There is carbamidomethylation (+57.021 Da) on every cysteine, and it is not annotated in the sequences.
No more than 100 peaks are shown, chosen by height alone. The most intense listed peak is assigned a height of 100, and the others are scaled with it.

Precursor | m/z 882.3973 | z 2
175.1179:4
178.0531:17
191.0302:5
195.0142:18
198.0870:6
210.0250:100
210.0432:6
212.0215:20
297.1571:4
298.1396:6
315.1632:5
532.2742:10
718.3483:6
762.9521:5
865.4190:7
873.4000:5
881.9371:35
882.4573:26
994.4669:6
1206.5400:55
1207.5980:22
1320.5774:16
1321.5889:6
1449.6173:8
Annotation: [(532.2742, "y5"), (718.3483, "y6 +W"), (865.4190, "y7 +F"), (994.4669, "y8 +E"), (1206.5400, "y10 +PD"), (1320.5774, "y11 +N"), (1449.6173, "y12 +E"), (315.1632, "b3 +QSV"), (198.0870, "b2-H2O"), (297.1571, "b3-H2O"), (298.1396, "b3-NH3"), (873.4000, "p-H2O++"), (1321.5889, "y11 iso1")]
First choice: QSVENPDEFWGEQAK, 0.99
PTMs: none
Molecular formula: C77H110N20O28
Error: +0.1 ppm
Share of listed intensity explained: 35%
Species: Pseudomonas aeruginosa
Measured neutral mass: 1762.780 Da
Residues the ladder does not order: Q1-V3, P6-D7, G11-K15

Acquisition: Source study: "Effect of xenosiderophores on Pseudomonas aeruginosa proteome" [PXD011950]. The analysed material came from Pseudomonas aeruginosa PAO1. Recorded for this sample: strain: PAO1; material: cell lysate; medium: iron-starvation medium. The protein sample was treated with trypsin for digestion. Spectra were acquired on Q Exactive.